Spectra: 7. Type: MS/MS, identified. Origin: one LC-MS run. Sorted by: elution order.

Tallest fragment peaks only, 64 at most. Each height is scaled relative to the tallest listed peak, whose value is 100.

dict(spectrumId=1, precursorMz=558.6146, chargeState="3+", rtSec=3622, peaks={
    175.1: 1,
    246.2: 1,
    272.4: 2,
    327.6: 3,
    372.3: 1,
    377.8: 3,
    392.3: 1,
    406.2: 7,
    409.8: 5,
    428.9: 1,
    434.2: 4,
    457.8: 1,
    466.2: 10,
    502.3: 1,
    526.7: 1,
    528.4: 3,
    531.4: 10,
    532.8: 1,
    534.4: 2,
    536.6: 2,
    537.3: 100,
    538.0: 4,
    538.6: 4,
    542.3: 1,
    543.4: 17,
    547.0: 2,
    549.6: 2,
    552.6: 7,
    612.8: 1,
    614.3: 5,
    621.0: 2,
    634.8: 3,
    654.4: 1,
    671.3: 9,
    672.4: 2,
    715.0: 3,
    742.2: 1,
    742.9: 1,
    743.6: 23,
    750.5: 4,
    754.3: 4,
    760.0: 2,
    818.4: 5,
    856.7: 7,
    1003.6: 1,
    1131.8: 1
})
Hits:
1) (tmt)-ALEAEIM(ox)QHC(cam)AR (very strong, 99%)
Modifications: a TMT 6/10/11-plex tag on the N-terminus, oxidation on M7 and carbamidomethylation on C10; Source protein: Acetyl-CoA synthetase (PAPYR_1269, A0ABQ8UX06); Taxon: Paratrimastix pyriformis
Labelled peaks: 406.2 (y3) | 409.8 (y6++) | 466.2 (y7++) | 543.4 (b3 or y4) | 614.3 (b4) | 634.8 (b9++) | 671.3 (y5) | 672.4 (y5 isotope) | 715.0 (b10++) | 743.6 (b5) | 750.5 (b11++) | 818.4 (y6) | 856.7 (b6) | 1003.6 (b7)

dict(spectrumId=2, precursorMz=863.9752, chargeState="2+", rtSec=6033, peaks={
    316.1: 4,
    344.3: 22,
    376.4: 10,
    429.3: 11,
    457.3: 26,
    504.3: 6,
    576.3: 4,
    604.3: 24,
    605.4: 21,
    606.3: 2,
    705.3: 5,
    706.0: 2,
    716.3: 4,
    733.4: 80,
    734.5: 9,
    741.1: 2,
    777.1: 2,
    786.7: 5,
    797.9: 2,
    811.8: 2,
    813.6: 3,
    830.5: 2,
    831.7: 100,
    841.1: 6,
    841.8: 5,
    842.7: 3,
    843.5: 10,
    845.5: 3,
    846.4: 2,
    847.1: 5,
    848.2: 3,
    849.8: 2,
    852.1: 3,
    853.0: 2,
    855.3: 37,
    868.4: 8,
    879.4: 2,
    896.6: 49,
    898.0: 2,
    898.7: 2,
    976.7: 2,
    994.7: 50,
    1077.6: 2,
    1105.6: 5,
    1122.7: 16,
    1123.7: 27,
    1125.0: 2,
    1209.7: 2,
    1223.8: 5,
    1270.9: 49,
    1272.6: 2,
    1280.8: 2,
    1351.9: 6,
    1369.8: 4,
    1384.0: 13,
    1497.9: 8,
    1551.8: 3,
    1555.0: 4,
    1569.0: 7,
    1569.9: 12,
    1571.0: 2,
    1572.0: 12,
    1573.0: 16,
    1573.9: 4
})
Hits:
1) (tmt)-NIFEYPETQK(tmt) (very strong, 99%)
Modifications: a TMT 6/10/11-plex tag on the N-terminus and a TMT 6/10/11-plex tag on K10; Source protein: Uncharacterized protein (PAPYR_2411, A0ABQ8UX57); Taxon: Paratrimastix pyriformis
Labelled peaks: 316.1 (a1) | 344.3 (b1) | 376.4 (y1) | 429.3 (a2) | 457.3 (b2) | 504.3 (y2) | 576.3 (a3) | 604.3 (b3) | 733.4 (b4) | 813.6 (y5-H2O) | 831.7 (y5) | 855.3 (parent-H2O++) | 879.4 (b5-NH3) | 896.6 (b5) | 994.7 (y6) | 1122.7 (b7) | 1123.7 (y7) | 1223.8 (b8) | 1270.9 (y8) | 1351.9 (b9) | 1384.0 (y9)

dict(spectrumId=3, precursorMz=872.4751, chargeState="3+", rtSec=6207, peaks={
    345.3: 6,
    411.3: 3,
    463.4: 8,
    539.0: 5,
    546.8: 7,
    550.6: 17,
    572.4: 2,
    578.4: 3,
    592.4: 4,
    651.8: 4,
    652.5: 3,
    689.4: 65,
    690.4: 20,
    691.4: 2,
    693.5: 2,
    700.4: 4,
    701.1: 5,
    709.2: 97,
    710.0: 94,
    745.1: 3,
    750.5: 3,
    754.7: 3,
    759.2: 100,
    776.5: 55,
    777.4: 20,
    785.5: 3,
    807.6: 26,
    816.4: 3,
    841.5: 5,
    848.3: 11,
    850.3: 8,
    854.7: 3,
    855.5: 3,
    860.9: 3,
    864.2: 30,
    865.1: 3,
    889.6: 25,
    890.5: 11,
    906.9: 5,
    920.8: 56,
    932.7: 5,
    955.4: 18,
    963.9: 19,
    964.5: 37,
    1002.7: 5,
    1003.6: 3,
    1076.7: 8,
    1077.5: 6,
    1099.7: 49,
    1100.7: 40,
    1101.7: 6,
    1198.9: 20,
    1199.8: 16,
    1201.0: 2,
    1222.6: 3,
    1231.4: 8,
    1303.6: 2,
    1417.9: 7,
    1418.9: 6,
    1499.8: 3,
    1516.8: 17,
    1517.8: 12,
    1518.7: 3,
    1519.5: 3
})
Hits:
1) (tmt)-RGENFVGSPEDVPIISPESK(tmt) (very strong, 99%)
Modifications: a TMT 6/10/11-plex tag on the N-terminus and a TMT 6/10/11-plex tag on K20; Source protein: S-adenosylmethionine-dependent methyltransferase (PAPYR_994, A0ABQ8UTB0); Taxon: Paratrimastix pyriformis
Labelled peaks: 345.3 (y4++) | 463.4 (y2) | 539.0 (b8++) | 550.6 (y8++) | 572.4 (b3) | 592.4 (y3) | 651.8 (b10++) | 689.4 (y4) | 690.4 (y4 isotope) | 700.4 (b11-H2O++) | 709.2 (b11++) | 759.2 (b12++) | 776.5 (y5) | 777.4 (y5 isotope) | 807.6 (b13++) | 816.4 (b5-NH3) | 864.2 (b14++) | 889.6 (y6) | 890.5 (y6 isotope) | 920.8 (b15++) | 932.7 (b6) | 955.4 (b16-H2O++ or b16-NH3++) | 963.9 (b16++) | 1002.7 (y7) | 1076.7 (b8) | 1077.5 (b8 isotope) | 1099.7 (y8) | 1100.7 (y8 isotope) | 1198.9 (y9) | 1199.8 (y9 isotope) | 1499.8 (b12-NH3) | 1516.8 (b12) | 1517.8 (b12 isotope)

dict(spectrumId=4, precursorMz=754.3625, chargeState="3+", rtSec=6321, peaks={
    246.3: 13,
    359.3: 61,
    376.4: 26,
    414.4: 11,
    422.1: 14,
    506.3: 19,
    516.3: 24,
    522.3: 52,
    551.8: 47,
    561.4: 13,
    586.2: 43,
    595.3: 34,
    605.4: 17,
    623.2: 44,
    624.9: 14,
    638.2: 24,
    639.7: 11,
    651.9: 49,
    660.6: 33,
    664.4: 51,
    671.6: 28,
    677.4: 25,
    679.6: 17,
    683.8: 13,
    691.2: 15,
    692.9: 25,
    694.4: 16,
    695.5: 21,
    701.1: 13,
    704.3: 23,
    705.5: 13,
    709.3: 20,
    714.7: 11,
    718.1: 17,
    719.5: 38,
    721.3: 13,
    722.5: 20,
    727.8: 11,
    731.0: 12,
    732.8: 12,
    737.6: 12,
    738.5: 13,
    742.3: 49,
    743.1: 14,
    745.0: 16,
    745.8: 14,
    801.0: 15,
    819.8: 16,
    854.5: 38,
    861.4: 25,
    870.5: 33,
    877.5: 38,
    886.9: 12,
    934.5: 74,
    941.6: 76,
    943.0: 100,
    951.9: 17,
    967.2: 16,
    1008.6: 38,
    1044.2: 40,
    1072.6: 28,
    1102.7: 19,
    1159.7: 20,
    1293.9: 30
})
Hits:
1) (tmt)-IAM(ox)VGC(cam)GPASMSC(cam)ATYLAR (very strong, 99%)
Modifications: a TMT 6/10/11-plex tag on the N-terminus, oxidation on M3, carbamidomethylation on C6 and carbamidomethylation on C13; Source protein: dihydropyrimidine dehydrogenase (NADP(+)) (PAPYR_2780, A0ABQ8UP25); Taxon: Paratrimastix pyriformis
Labelled peaks: 246.3 (y2) | 359.3 (y3) | 414.4 (b2) | 522.3 (y4) | 551.8 (b9++) | 561.4 (b3) | 595.3 (b10++) | 605.4 (y5-H2O) | 651.9 (b11-H2O++) | 660.6 (b4 or b11++) | 664.4 (y12++) | 692.9 (y13++) | 694.4 (y6) | 695.5 (b12-H2O++) | 704.3 (b12++) | 854.5 (y7) | 861.4 (b15-H2O++) | 870.5 (b15++) | 877.5 (b6) | 934.5 (b7) | 941.6 (y8) | 943.0 (b16-H2O++) | 1008.6 (b17++) | 1044.2 (b18++) | 1072.6 (y9) | 1102.7 (b9) | 1159.7 (y10)

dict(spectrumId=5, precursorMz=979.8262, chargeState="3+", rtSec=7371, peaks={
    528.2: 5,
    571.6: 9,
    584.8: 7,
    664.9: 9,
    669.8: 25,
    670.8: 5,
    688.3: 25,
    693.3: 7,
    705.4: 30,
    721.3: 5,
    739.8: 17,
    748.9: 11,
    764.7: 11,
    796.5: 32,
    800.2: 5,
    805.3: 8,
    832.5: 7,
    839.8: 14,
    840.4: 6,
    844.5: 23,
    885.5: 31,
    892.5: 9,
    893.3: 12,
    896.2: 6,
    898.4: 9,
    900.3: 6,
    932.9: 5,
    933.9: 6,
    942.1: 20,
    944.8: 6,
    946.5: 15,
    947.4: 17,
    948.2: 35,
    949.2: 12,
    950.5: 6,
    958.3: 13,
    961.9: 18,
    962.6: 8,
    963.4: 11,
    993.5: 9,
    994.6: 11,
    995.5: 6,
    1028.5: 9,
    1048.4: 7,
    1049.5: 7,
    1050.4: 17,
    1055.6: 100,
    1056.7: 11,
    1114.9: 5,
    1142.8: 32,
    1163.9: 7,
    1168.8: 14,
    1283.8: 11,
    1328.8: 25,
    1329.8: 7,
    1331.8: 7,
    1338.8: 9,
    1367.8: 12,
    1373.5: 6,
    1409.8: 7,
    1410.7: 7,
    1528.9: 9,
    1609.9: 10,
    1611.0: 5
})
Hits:
1) (tmt)-SQGADPDQNPVASLC(cam)LPNPTGEAITR (strong, 90%)
Modifications: a TMT 6/10/11-plex tag on the N-terminus and carbamidomethylation on C15; Source protein: Uncharacterized protein (PAPYR_11871, A0ABQ8U8E3); Taxon: Paratrimastix pyriformis
Labelled peaks: 664.9 (y12++) | 688.3 (b5) | 705.4 (b12++) | 748.9 (b13++) | 796.5 (b14-H2O++) | 844.5 (y8) | 885.5 (b15++) | 898.4 (y17++) | 900.3 (b7) | 942.1 (b16++) | 1028.5 (b8) | 1055.6 (y10) | 1056.7 (y10 isotope) | 1142.8 (b9) | 1168.8 (y11) | 1328.8 (y12) | 1329.8 (y12 isotope) | 1331.8 (b24++) | 1338.8 (b11) | 1373.5 (b25-H2O++) | 1409.8 (b12) | 1410.7 (b12 isotope) | 1528.9 (y14) | 1609.9 (b14) | 1611.0 (b14 isotope)

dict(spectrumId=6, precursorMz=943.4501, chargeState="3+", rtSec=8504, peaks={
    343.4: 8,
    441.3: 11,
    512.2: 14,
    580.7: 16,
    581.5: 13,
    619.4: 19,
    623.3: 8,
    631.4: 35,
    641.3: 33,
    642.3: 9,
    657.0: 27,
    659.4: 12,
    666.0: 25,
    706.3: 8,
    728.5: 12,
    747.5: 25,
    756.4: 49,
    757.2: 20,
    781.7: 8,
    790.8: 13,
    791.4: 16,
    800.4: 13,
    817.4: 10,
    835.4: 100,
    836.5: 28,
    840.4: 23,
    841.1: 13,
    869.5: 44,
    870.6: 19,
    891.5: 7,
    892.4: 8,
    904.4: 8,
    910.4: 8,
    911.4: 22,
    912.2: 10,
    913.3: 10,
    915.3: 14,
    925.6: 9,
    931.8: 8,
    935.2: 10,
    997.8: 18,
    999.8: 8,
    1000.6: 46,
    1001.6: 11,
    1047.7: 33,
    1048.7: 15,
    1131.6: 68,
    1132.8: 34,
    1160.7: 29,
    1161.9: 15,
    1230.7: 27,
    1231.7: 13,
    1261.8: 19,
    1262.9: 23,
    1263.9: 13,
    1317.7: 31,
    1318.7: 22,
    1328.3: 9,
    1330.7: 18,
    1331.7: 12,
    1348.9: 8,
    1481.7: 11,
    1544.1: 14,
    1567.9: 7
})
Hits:
1) (tmt)-EFLSEPDLTSYSVMMLDEAHER (very strong, 99%)
Modifications: a TMT 6/10/11-plex tag on the N-terminus; Source protein: RNA helicase (PAPYR_7523, A0ABQ8UGY0); Taxon: Paratrimastix pyriformis
Labelled peaks: 441.3 (y3) | 512.2 (y4) | 619.4 (b3) | 623.3 (y5-H2O) | 631.4 (b9++) | 641.3 (y5) | 642.3 (y5 isotope) | 659.4 (y11++) | 706.3 (b4) | 747.5 (b11-H2O++) | 756.4 (y6) | 757.2 (y6 isotope) | 869.5 (y7) | 870.6 (y7 isotope) | 891.5 (y15++) | 915.3 (b14++) | 997.8 (y17++) | 1000.6 (y8) | 1001.6 (y8 isotope) | 1047.7 (b7) | 1048.7 (b7 isotope) | 1131.6 (y9) | 1132.8 (y9 isotope) | 1160.7 (b8) | 1161.9 (b8 isotope) | 1230.7 (y10) | 1231.7 (y10 isotope) | 1261.8 (b9) | 1317.7 (y11) | 1318.7 (y11 isotope) | 1330.7 (b10-H2O) | 1331.7 (b10-H2O isotope) | 1348.9 (b10) | 1567.9 (y13)

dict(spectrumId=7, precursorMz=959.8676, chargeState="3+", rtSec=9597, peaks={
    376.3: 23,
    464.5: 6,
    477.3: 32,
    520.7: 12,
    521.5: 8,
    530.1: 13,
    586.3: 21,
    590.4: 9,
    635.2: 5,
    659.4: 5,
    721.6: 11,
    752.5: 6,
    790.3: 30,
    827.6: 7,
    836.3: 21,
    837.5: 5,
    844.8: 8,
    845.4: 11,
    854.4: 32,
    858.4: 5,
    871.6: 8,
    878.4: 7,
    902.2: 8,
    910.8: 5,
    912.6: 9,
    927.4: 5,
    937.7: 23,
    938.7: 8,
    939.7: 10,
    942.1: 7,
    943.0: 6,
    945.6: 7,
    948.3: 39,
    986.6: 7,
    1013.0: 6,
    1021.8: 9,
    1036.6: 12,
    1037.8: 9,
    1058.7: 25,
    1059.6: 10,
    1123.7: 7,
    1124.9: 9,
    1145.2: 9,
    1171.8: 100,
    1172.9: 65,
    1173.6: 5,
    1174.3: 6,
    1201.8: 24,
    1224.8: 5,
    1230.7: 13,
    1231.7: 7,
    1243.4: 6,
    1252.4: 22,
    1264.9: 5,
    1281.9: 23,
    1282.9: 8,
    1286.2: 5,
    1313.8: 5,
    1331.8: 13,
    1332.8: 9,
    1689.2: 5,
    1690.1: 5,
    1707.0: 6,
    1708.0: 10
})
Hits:
1) (tmt)-WATAQASLLPGGTIGTSVTDMLTK(tmt) (very strong, 99%)
Modifications: a TMT 6/10/11-plex tag on the N-terminus and a TMT 6/10/11-plex tag on K24; Source protein: Ubiquitin carboxyl-terminal hydrolase 47 (PAPYR_2406, A0ABQ8UQC4); Taxon: Paratrimastix pyriformis
Labelled peaks: 376.3 (y1) | 477.3 (y2) | 530.1 (b8++) | 590.4 (y3) | 659.4 (b4) | 721.6 (y4) | 790.3 (b14-H2O++) | 827.6 (b15++) | 836.3 (y5) | 837.5 (y5 isotope) | 845.4 (y15-H2O++ or y15-NH3++) | 854.4 (y15++) | 858.4 (b6) | 910.8 (y16++) | 912.6 (b17-H2O++) | 937.7 (y6) | 938.7 (y6 isotope) | 945.6 (b7) | 1021.8 (b19++) | 1036.6 (y7) | 1037.8 (y7 isotope) | 1058.7 (b8) | 1059.6 (b8 isotope) | 1123.7 (y8) | 1171.8 (b9) | 1172.9 (b9 isotope) | 1224.8 (y9) | 1281.9 (y10) | 1282.9 (y10 isotope) | 1707.0 (y15)

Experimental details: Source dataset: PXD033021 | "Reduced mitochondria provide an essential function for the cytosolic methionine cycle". Species of origin: Paratrimastix pyriformis. The sample: material: cells; tmt channels: differential centrifugation subcellular fractions (LOPIT). Enzyme: trypsin. Acquisition details: instrument Orbitrap Fusion, fragmentation CID. Low-resolution MS/MS; allow 0.5 m/z on fragment masses.